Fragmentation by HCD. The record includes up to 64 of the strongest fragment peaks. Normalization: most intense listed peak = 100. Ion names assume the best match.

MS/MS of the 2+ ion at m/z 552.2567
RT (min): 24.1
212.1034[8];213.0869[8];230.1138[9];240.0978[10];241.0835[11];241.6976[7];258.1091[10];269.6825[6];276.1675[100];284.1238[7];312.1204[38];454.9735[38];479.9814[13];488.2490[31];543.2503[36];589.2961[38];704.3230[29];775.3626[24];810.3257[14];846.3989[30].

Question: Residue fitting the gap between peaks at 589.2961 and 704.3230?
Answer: The difference is 115.0269, which corresponds to aspartate (D), residue mass 115.0269.

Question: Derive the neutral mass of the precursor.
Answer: (m/z − 1.00728) × 2 = 1102.499 Da.

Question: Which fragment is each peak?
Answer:
y2: 276.1675
y4: 488.2490
y5: 589.2961
y6: 704.3230
y7: 775.3626
y8: 846.3989
b2: 258.1091
b2-H2O: 240.0978
b2-NH3: 241.0835
b3-NH3: 312.1204
b8-H2O: 810.3257
a2: 230.1138
parent-H2O++: 543.2503
internal-PD: 213.0869

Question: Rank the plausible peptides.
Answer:
* QEAADTPDTR (prob. 99%)

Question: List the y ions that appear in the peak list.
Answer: y2, y4, y5, y6, y7 and y8.

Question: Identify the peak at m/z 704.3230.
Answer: m/z 704.3230 corresponds to y6, i.e. the last 6 residues (DTPDTR), charge 1+.